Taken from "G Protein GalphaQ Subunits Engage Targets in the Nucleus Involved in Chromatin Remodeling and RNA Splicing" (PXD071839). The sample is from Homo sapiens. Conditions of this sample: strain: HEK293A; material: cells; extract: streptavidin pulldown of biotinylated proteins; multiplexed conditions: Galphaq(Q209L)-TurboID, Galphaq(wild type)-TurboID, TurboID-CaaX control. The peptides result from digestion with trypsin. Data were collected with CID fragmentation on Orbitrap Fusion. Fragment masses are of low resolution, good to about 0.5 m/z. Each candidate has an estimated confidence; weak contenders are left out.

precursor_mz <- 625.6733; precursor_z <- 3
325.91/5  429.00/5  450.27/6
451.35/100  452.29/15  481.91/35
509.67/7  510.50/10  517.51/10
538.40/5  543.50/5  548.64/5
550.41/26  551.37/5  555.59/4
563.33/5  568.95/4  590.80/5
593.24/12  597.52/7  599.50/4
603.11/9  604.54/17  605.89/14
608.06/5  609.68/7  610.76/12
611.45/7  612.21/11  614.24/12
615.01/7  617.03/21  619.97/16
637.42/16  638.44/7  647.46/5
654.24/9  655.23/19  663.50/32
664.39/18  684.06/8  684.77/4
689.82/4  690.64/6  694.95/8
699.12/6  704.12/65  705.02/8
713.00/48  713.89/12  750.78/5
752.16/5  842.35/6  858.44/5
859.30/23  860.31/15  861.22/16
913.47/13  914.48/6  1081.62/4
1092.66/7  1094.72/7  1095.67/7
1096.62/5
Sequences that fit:
#1 GSEVGFHGAAPDISVK[TMTpro]: 99%
Calculated mass: 1873.9859 Da
Share of listed intensity explained: 51%
Bonds covered: 7 of 15
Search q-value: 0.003
Protein match: Neuroblast differentiation-associated protein AHNAK (AHNAK, Q09666)
Protein positions: 5529-5544
Taxon: Homo sapiens
Measured neutral mass: 1873.998 Da
Residues whose order the peaks leave open: G1-V4, G5-A9, P11-D12
Peak identities:
- y1, 451.35
- y1 iso1, 452.29
- y6²⁺, 481.91
- y7²⁺, 517.51
- y2, 550.41
- y2 iso1, 551.37
- b12²⁺, 563.33
- b13-H2O²⁺, 610.76
- y3, 637.42
- y3 iso1, 638.44
- b14-H2O²⁺, 654.24
- b14²⁺, 663.50
- b15-H2O²⁺, 704.12
- b15²⁺, 713.00
- y12²⁺, 752.16
- b9, 842.35
- b10, 913.47
- b10 iso1, 914.48